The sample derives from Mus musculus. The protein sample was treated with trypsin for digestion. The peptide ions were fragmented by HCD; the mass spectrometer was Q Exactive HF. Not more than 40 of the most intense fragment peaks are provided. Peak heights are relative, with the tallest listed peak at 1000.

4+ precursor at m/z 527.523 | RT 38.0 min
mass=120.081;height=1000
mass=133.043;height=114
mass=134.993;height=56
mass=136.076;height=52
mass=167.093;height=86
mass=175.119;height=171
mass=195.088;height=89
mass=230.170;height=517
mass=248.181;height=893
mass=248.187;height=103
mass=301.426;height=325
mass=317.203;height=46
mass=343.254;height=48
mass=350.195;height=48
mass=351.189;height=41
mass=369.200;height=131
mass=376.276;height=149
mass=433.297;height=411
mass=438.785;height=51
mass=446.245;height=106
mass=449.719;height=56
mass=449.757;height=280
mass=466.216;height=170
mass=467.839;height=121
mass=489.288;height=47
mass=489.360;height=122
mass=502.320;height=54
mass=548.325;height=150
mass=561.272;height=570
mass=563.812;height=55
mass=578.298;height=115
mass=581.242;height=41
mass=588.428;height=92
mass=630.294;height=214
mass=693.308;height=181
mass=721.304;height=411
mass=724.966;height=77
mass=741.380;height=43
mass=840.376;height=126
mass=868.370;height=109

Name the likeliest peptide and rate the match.
(tmt)-SEDC(cam)FILDHGRDGK(tmt)
Conf.: almost certain

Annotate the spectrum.
120.081: imm F | 133.043: imm C(cam) | 167.093: int. HG-CO | 195.088: int. HG | 230.170: tag ion | 317.203: b(1) | 351.189: int. HGR | 376.276: y(1) | 433.297: y(2) | 446.245: b(2) | 449.757: y(6)^2 | 466.216: int. DHGR | 548.325: y(3) | 561.272: b(3) | 563.812: y(8)^2 | 693.308: a(4) | 721.304: b(4) | 840.376: a(5) | 868.370: b(5)

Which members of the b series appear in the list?
b1, b2, b3, b4 and b5.

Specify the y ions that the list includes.
y1, y2, y3, y6 and y8.

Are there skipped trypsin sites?
Yes, 1; the enzyme did not cut after R11.